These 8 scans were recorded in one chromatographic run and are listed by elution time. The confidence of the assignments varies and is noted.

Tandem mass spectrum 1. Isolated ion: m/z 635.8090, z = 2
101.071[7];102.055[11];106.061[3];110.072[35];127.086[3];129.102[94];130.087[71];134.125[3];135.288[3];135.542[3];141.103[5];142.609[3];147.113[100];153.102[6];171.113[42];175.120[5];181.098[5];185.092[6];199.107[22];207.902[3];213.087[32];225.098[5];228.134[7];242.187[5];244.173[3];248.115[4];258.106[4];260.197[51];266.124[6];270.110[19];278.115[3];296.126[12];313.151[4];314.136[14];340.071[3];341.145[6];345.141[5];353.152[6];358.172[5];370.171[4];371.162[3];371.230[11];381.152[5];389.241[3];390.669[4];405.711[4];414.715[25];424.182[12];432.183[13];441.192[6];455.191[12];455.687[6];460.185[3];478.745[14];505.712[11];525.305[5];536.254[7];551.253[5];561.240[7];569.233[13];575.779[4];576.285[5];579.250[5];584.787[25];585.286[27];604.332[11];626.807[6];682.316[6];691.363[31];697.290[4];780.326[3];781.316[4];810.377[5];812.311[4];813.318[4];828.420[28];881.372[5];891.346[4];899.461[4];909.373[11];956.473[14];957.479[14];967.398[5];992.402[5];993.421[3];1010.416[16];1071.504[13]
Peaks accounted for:
y1 147.113
y2 260.197
y3 389.241
y5 604.332
y6 691.363
y7 828.420
y7^2 414.715
y8 899.461
y9 956.473
y9^2 478.745
y10 1071.504
y10^2 536.254
y11^2 584.787
b2 199.107
b3 314.136
b4 371.162
b6 579.250
b9 881.372
b9^2 441.192
b10 1010.416
b10^2 505.712
y1-H2O 129.102
y1-NH3 130.087
y2-H2O 242.187
y3-H2O 371.230
y7-H2O^2 405.711
y11-H2O^2 575.779
b2-H2O 181.098
b3-H2O 296.126
b4-H2O 353.152
b5-H2O 424.182
b6-H2O 561.240
b9-H2O^2 432.183
b10-H2O 992.402
a2 171.113
internal PD-CO 185.092
internal PD 213.087
internal HS 225.098
internal GAH 266.124
internal PDG 270.110
internal PDGA 341.145
internal SQE 345.141
internal DGAH 381.152
immonium Q 101.071
immonium E 102.055
immonium H 110.072
y11-H2O^2 isotope 576.285
y11^2 isotope 585.286
y9 isotope 957.479
Possible peptides:
* TPDGAHSSQEIK at M+1, confident
Mods: none | Chemical formula: C52H84N16O21 | Matched intensity: 83% | Neutral mass: 1269.603 Da (M+1 peak)

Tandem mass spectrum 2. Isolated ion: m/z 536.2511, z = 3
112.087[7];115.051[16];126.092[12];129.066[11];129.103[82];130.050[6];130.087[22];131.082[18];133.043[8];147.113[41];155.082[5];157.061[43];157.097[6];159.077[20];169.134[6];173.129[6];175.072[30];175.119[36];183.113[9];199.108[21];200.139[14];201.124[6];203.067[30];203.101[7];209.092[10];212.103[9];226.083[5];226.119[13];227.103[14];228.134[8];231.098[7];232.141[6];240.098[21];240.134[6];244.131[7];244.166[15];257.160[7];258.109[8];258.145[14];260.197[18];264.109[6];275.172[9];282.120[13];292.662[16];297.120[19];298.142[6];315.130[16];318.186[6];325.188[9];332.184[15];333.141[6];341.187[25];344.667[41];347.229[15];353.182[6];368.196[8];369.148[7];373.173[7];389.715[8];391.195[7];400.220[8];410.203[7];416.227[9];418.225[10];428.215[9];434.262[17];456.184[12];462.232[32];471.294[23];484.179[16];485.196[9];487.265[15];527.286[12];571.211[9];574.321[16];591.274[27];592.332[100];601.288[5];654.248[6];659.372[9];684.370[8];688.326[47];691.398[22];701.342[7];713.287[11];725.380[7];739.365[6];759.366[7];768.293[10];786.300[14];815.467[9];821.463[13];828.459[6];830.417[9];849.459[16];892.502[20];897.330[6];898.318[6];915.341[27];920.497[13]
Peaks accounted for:
y1 147.113
y2 260.197
y3 347.229
y4 434.262
y6 592.332
y7 691.398
b2 203.067
b5 484.179
b6 571.211
b8 786.300
b9 915.341
y1-H2O 129.103
y1-NH3 130.087
y6-H2O 574.321
b7-H2O 654.248
b8-H2O 768.293
b9-H2O 897.330
b9-NH3 898.318
a2 175.072
a5 456.184
internal VGT-H2O 240.134
internal VGT 258.145
internal SGH-H2O 264.109
internal SGH 282.120
internal GTSS 333.141
Possible peptides:
* SDSGHSTNEVGTSSLK at M+1, confident
Mods: none | Chemical formula: C63H104N20O29 | Matched intensity: 37% | Neutral mass: 1605.731 Da (M+1 peak)

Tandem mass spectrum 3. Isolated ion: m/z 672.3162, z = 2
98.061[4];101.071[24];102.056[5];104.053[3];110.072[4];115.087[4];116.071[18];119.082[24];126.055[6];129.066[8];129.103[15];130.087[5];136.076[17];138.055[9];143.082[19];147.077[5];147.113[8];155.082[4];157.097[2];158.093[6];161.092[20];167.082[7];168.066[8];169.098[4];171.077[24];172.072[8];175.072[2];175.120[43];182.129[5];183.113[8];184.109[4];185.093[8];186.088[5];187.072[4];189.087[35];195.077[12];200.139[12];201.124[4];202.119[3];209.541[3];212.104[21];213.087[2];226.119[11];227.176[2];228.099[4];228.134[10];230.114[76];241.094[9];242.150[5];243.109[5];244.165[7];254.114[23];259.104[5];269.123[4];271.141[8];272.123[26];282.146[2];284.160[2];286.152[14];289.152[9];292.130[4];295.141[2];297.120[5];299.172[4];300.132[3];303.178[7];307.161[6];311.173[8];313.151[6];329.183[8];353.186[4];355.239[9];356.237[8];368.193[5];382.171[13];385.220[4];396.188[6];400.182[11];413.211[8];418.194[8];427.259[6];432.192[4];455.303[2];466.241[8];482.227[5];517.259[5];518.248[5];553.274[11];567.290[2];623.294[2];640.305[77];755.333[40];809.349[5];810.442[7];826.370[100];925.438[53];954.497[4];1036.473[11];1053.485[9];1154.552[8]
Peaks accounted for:
y1 175.120
y2 303.178
y3 466.241
y4 553.274
y5 640.305
y6 755.333
y7 826.370
y8 925.438
y10 1154.552
b2 189.087
b4 418.194
b5 517.259
y1-NH3 158.093
y2-NH3 286.152
y7-NH3 809.349
y9-NH3 1036.473
y9-H2O^2 518.248
b2-H2O 171.077
b3-H2O 272.123
b4-H2O 400.182
a2 161.092
internal SS-CO 147.077
internal SS 175.072
internal AD 187.072
internal QV-CO 200.139
internal TQ-CO 202.119
internal TQ-H2O 212.104
internal QV 228.134
internal TQ 230.114
internal YQ 292.130
internal QVA 299.172
internal TQV-H2O 311.173
internal TQV 329.183
immonium Q 101.071
immonium Y 136.076
Possible peptides:
* STTQVADSSYQR at M+1, confident
Mods: none | Chemical formula: C54H87N17O23 | Matched intensity: 62% | Neutral mass: 1342.618 Da (M+1 peak)

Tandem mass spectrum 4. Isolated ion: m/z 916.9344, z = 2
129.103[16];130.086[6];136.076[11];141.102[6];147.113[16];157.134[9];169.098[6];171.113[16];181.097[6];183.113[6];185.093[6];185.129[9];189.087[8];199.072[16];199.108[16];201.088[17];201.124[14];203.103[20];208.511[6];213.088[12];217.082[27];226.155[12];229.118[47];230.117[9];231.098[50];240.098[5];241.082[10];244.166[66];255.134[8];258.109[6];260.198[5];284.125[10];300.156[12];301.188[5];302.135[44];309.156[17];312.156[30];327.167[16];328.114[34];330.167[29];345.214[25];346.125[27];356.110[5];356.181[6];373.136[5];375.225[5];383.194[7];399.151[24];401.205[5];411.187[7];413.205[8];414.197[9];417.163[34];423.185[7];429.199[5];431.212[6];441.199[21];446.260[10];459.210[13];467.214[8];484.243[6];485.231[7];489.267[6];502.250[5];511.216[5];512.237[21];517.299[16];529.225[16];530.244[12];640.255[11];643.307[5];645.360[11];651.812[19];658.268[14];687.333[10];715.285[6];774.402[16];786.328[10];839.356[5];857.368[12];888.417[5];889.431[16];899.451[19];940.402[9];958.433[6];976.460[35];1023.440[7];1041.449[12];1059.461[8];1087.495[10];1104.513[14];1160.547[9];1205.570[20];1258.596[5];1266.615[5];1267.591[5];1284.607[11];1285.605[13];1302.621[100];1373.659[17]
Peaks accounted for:
y1 147.113
y2 244.166
y3 345.214
y4 446.260
y5 517.299
y6 645.360
y7 774.402
y8 889.431
y9 976.460
y10 1104.513
y11 1205.570
y12 1302.621
y12^2 651.812
y13 1373.659
y13^2 687.333
b2 229.118
b3 330.167
b4 459.210
b5 530.244
y1-H2O 129.103
y1-NH3 130.086
y2-H2O 226.155
y10-NH3 1087.495
y12-H2O 1284.607
y12-NH3 1285.605
y12-NH3^2 643.307
b3-H2O 312.156
b4-H2O 441.199
b5-H2O 512.237
b10-NH3 1041.449
a2 201.124
a4 431.212
a5 502.250
internal AP-CO 141.102
internal AP 169.098
internal PT-CO 171.113
internal PT-H2O 181.097
internal TT-H2O 185.093
internal DT-CO 189.087
internal DT-H2O 199.072
internal PT 199.108
internal EA 201.088
internal TT 203.103
internal TE-H2O 213.088
internal DT 217.082
internal TE 231.098
internal EQ-H2O 240.098
internal EQ 258.109
internal TEA-H2O 284.125
internal TTP 300.156
internal TEA 302.135
internal PTQ-H2O 309.156
internal PTQ 327.167
internal DTE-H2O 328.114
internal DTE 346.125
internal DEQ 373.136
internal PTQS 414.197
internal DTEA 417.163
internal PTQSD 529.225
internal PTQSDE 658.268
Possible peptides:
* LDTEAPTQSDEQATTPK at M+1, confident
Mods: none | Chemical formula: C75H122N20O33 | Matched intensity: 78% | Neutral mass: 1831.854 Da (M+1 peak)

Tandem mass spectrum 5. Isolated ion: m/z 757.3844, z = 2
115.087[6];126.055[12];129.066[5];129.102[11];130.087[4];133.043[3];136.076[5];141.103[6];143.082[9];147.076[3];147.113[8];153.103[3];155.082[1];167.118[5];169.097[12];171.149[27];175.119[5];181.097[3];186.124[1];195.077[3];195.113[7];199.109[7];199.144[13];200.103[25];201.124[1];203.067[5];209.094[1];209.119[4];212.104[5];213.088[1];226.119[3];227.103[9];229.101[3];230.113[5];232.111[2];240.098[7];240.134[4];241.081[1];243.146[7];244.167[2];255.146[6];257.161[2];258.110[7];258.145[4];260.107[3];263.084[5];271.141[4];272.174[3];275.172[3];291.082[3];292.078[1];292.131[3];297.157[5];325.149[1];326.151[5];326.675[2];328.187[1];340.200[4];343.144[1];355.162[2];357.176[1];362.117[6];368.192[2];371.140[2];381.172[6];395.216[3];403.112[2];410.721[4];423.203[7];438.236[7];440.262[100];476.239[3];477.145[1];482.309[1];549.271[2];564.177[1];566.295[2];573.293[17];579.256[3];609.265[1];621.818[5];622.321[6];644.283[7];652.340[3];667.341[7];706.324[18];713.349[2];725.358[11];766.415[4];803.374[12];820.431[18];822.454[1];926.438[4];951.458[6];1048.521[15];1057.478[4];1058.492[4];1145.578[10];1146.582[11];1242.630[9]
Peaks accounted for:
y1 175.119
y2 272.174
y4 440.262
y6 652.340
y8 820.431
y8^2 410.721
y9^2 476.239
y10 1048.521
y11 1145.578
y11^2 573.293
y12 1242.630
y12^2 621.818
b2 143.082
b3 200.103
b4 271.141
b5 368.192
y2-NH3 255.146
a2 115.087
a4 243.146
a5 340.200
internal GAP 226.119
internal AGAP 297.157
internal PPM 326.151
internal PPPM 423.203
y12^2 isotope 622.321
y11 isotope 1146.582
Possible peptides:
* AAGAPPPMPAPDPAPR at M+1, confident
Mods: none | Chemical formula: C67H105N19O19S | Matched intensity: 45% | Neutral mass: 1512.754 Da (M+1 peak)

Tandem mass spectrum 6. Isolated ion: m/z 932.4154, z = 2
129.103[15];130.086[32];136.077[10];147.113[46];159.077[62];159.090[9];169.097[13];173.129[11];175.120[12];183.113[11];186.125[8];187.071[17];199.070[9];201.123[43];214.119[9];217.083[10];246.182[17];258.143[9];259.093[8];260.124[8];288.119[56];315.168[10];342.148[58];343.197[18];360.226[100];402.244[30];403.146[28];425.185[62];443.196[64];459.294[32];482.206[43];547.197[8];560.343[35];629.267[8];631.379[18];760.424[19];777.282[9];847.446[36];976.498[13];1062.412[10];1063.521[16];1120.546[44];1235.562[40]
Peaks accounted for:
y1 147.113
y2 246.182
y3 360.226
y4 459.294
y5 560.343
y6 631.379
y7 760.424
y8 847.446
y9 976.498
y10 1063.521
y11 1120.546
y12 1235.562
b3 342.148
b4 443.196
b6 629.267
y1-H2O 129.103
y1-NH3 130.086
y3-NH3 343.197
b4-H2O 425.185
b5-H2O 482.206
internal TG 159.077
internal VT-CO 173.129
internal VT-H2O 183.113
internal VN-CO 186.125
internal GE 187.071
internal SE-H2O 199.070
internal VT 201.123
internal VN 214.119
internal SE 217.083
internal TGE 288.119
internal TVN 315.168
internal TGED 403.146
Possible peptides:
* C[Pyro-carbamidomethyl]VVTGEDGSESEATVNVK, likely
Neutral mass: 1862.816 Da

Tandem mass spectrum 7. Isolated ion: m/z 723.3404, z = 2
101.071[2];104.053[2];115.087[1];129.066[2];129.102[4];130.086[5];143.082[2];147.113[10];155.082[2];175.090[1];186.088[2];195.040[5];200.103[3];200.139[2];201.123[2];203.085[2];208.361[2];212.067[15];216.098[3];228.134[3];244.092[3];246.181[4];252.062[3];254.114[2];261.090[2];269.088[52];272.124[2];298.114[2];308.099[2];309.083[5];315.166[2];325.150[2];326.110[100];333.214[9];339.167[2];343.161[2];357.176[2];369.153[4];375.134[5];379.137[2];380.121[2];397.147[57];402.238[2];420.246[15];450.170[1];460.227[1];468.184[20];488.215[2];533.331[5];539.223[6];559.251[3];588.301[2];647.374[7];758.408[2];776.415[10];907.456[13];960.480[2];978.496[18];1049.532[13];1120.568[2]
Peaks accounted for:
y1 147.113
y2 246.181
y3 333.214
y4 420.246
y5 533.331
y6 647.374
y7 776.415
y8 907.456
y9 978.496
y10 1049.532
y11 1120.568
b2 212.067
b3 269.088
b4 326.110
b5 397.147
b6 468.184
b7 539.223
y1-H2O 129.102
y1-NH3 130.086
y4-H2O 402.238
y7-H2O 758.408
y9-H2O 960.480
b2-NH3 195.040
b3-NH3 252.062
b4-H2O 308.099
b4-NH3 309.083
b5-H2O 379.137
b5-NH3 380.121
b6-H2O 450.170
a4 298.114
a5 369.153
internal GA-CO 101.071
internal AA-CO 115.087
internal GA 129.066
internal AA 143.082
internal AM-CO 175.090
internal GGA 186.088
internal GAA 200.103
internal NL-CO 200.139
internal LS 201.123
internal AM 203.085
internal EN-CO 216.098
internal NL 228.134
internal EN 244.092
internal ME 261.090
internal NLS 315.166
internal ENL-H2O 339.167
internal ENL 357.176
internal MEN 375.134
internal MENL 488.215
immonium M 104.053
Possible peptides:
* N[Ammonia-loss]NGGAAAMENLSSVK, unlikely
* NN[Ammonia-loss]GGAAAMENLSSVK, unlikely
The fragments leave the site open.
Neutral mass: 1444.666 Da

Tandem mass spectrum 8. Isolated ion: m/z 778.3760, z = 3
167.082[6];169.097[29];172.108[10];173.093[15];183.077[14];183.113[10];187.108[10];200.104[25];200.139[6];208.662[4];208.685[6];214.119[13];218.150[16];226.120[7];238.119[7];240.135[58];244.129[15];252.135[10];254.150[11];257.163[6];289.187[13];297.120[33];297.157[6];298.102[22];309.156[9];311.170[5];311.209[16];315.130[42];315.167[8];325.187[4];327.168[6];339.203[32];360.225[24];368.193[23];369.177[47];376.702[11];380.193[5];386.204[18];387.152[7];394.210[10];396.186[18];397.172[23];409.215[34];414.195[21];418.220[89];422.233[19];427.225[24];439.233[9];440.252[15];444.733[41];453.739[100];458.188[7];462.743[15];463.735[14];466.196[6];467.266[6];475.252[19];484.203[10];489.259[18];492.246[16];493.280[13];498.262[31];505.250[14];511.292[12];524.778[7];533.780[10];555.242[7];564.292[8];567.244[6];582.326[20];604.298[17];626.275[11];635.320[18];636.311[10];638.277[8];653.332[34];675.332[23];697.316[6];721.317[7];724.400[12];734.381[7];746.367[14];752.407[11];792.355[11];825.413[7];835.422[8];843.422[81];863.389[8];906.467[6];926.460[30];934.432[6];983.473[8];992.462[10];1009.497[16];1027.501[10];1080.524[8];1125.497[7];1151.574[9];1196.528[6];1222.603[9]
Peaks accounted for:
y2 218.150
y3 289.187
y4 360.225
y5 475.252
y6 604.298
y7 675.332
y8 746.367
y9 843.422
y11 1125.497
y12 1196.528
b2 200.104
b3 315.130
b4 414.195
b7 653.332
y2-H2O 200.139
y9-H2O 825.413
y10-H3PO4 926.460
y10-H3PO4^2 463.735
y11-H3PO4 1027.501
b2-NH3 183.077
b3-H2O 297.120
b3-NH3 298.102
b4-H2O 396.186
b4-NH3 397.172
b7-H2O 635.320
b8-H2O 734.381
b9-H2O 835.422
b10-H2O 906.467
a2 172.108
a4 386.204
internal AAA 214.119
internal TAA-H2O 226.120
internal PAA 240.135
internal TAA 244.129
internal TAAA 315.167
internal VPAA 339.203
internal PAAE 369.177
internal AAED 387.152
internal PAAVT 440.252
internal PAAED 484.203
internal PAAVTA 511.292
internal PAAEDA 555.242
Possible peptides:
* QADVPAAVTAAAAATT[Phospho]PAAEDAAAK, confident
Mods: phosphorylation on T16 | Chemical formula: C95H158N27O39P | Matched intensity: 49% | Neutral mass: 2332.106 Da

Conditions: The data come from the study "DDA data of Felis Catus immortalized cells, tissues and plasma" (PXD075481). The origin of the sample is Felis catus. Conditions of this sample: material: brain tissue; health: healthy. Enzymatic digestion was performed using trypsin. Fragmentation: HCD; instrument: Q Exactive HF.